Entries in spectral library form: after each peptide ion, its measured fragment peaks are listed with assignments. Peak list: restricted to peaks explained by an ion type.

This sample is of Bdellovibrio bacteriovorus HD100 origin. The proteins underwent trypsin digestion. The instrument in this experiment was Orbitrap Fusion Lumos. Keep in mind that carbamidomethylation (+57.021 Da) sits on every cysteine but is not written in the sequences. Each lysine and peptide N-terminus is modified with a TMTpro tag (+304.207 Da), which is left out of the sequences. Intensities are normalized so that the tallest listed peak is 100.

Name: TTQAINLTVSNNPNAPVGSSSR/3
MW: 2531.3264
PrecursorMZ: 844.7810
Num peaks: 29
212.102 10 int NP
228.134 10 int IN
283.139 11 int PNA
305.213 8 tag ion
349.183 6 y3
406.262 6 b1
486.247 9 y10++
493.235 20 y5
635.369 38 b3
672.327 7 y7-NH3
678.412 7 a4
689.355 66 y7
706.405 100 b4
760.394 21 y8
791.496 5 a5
819.487 60 b5
874.433 10 y9
933.531 36 b6
954.465 7 y10-NH3
971.488 90 y10
1046.616 20 b7
1085.531 13 y11
1129.656 7 b8-H2O
1147.661 8 b8
1199.573 11 y12
1269.574 8 y13-NH3
1286.604 31 y13
1385.672 9 y14
1486.719 8 y15
Probability: 99%

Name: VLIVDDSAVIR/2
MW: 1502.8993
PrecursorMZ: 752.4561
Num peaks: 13
305.215 24 tag ion
376.288 25 a1
404.282 76 b1
458.305 11 y4
517.365 43 b2
545.339 100 y5
630.451 31 b3
660.367 58 y6
729.521 9 b4
844.543 9 b5
874.461 13 y8
959.572 11 b6
1100.632 15 y10
Probability: 99%

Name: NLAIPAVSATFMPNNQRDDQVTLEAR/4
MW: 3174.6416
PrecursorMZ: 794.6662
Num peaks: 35
141.102 7 int PA-CO
169.097 21 int PA
175.118 4 y1
246.156 14 y2
260.123 2 int SAT
268.165 12 int PAV
355.197 6 int PAVS
419.257 10 b1
504.347 4 a2
532.340 26 b2
575.382 5 a3
589.328 4 y5
603.377 90 b3
688.395 3 y6
688.467 8 a4
716.461 100 b4
816.456 12 y7
819.896 4 y14-NH3++
820.394 4 y14-NH3++ 13C
828.406 40 y14++
884.549 11 b6
893.926 17 y15++
931.483 5 y8
967.459 26 y16++
983.623 2 b7
1017.983 30 y17++
1053.501 18 y18++
1088.015 11 y19-H2O++
1097.019 41 y19++
1138.039 4 y20-NH3++
1146.553 13 y20++
1182.071 9 y21++
1221.593 4 y22-H2O++
1222.090 7 y22-NH3++
1230.598 25 y22++
Probability: 99%

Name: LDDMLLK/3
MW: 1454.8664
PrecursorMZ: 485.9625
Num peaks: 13
282.705 2 y2++
305.213 5 tag ion
390.305 2 a1
418.298 12 b1
451.319 75 y1
533.324 8 b2
564.403 50 y2
648.352 100 b3
677.489 5 y3
751.397 11 a4
779.391 60 b4
864.482 4 a5
892.475 12 b5
Probability: 98%